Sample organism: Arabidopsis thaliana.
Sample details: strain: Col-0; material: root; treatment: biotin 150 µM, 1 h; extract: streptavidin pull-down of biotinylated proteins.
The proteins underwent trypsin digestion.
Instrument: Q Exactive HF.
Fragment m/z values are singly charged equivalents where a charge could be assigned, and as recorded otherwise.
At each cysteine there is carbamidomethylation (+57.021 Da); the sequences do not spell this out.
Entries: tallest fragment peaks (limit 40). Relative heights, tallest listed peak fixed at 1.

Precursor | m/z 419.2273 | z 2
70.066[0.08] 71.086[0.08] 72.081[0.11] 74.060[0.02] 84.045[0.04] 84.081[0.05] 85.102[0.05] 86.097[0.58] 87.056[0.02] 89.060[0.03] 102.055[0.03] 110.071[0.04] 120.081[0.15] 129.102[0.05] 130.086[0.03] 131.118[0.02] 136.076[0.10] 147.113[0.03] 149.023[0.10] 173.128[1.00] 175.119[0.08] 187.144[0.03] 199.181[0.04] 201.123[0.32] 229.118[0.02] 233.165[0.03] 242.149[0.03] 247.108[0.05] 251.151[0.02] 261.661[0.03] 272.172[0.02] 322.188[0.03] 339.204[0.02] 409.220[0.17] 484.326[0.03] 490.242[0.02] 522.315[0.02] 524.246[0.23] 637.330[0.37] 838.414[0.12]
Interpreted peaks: y1 +R (175.119), y2 +F (322.188), y3 +S (409.220), y4 +D (524.246), y5 +L (637.330), b2 +SL (201.123), a2 (173.128), internal LD (229.118), immonium L/I (86.097), immonium F (120.081)
Putative peptide: SLLDSFR
Assignment confidence: 98%
Monoisotopic mass: 836.4392 Da | Precursor error: +1.0 ppm | Matched intensity: 69% | Backbone bonds with an ion: 5 of 6